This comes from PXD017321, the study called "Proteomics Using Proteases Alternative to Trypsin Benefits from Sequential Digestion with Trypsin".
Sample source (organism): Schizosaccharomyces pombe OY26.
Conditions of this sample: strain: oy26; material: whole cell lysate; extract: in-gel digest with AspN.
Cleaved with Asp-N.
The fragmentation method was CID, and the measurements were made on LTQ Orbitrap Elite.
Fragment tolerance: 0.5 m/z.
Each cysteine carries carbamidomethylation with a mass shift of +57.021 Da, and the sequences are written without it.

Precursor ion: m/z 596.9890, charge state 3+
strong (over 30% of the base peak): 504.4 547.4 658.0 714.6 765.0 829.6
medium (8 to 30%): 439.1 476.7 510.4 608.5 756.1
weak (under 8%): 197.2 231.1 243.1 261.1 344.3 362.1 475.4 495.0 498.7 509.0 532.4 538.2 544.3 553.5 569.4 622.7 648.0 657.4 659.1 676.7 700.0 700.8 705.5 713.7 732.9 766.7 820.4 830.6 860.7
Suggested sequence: DRKGMIDSLAQVLTEL (90%)
Modifications: none; Calculated mass: 1787.9451 Da; Precursor mass error: +0.0 ppm; Explained intensity: 68%; Protein match: Acetyl-CoA carboxylase (cut6, P78820); Measured neutral mass: 1787.945 Da; Order not shown by the fragments: D1-L9
Peak assignments:
ion	m/z
b15^2	829.6
b13^2	714.6
b14^2	765.0
b12^2	658.0
b14-H2O^2	756.1
b11^2	608.5
b13^3	476.7
b14^3	510.4
b12^3 or b4-H2O	439.1
y2-H2O	243.1
y3	362.1
b9^2	509.0
y4	475.4
b10^2	544.3
y2	261.1